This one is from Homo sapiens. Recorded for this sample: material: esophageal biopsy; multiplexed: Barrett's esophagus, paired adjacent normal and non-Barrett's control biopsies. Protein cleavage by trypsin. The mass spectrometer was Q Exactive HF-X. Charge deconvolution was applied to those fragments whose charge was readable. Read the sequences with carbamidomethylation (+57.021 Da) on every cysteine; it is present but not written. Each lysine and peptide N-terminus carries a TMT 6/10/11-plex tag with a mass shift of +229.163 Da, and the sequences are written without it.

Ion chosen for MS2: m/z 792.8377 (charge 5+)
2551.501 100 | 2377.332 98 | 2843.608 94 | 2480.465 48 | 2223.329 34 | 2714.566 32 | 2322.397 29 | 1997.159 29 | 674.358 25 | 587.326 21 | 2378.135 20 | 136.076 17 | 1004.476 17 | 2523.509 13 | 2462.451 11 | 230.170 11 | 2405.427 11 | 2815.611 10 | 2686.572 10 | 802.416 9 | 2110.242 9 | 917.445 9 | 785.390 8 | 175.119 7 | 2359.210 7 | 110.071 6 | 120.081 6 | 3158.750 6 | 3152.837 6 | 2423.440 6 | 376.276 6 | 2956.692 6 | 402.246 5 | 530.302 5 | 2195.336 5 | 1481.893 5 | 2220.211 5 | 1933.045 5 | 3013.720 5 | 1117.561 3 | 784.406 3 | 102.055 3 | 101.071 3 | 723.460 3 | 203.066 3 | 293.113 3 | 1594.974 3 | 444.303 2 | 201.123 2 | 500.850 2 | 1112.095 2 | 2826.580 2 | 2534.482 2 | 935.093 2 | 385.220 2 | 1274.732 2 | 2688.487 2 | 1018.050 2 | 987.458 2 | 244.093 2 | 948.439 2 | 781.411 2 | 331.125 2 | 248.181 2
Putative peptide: KCLREEIHKDLLVTGAYEISDQSGGAGGLR
Est. probability: 99%
Lower-ranked matches: none
Modifications: only the fixed ones
Elemental formula: C163[13C]12H290N45[15N]3O53S
Precursor mass error: +0.4 ppm
Bonds covered: 18 of 29
Source protein: Transmembrane emp24 domain-containing protein 10 (TMED10, P49755)
Measured neutral mass: 3959.152 Da
Fragment assignments: 101.071 is immonium Q | 102.055 is immonium E | 110.071 is immonium H | 136.076 is immonium Y | 175.119 is y1+ | 201.123 is internal VT | 203.066 is internal SD | 230.170 is tag ion | 244.093 is internal DQ | 293.113 is internal YE | 331.125 is internal SDQ | 385.220 is y4-NH3+ | 402.246 is y4+ | 530.302 is y6+ | 587.326 is y7+ | 674.358 is y8+ | 784.406 is y9-H2O+ | 785.390 is y9-NH3+ | 802.416 is y9+ | 917.445 is y10+ | 987.458 is y11-NH3+ | 1004.476 is y11+ | 1117.561 is y12+ | 1274.732 is b6+ | 1997.159 is b10+ | 2110.242 is b11+ | 2195.336 is a12+ | 2223.329 is b12+ | 2322.397 is b13+ | 2405.427 is b14-H2O+ | 2423.440 is b14+ | 2462.451 is b15-H2O+ | 2480.465 is b15+ | 2523.509 is a16+ | 2534.482 is b16-NH3+ | 2551.501 is b16+ | 2686.572 is a17+ | 2714.566 is b17+ | 2815.611 is a18+ | 2826.580 is b18-NH3+ | 2843.608 is b18+ | 2956.692 is b19+ | 3158.750 is b21+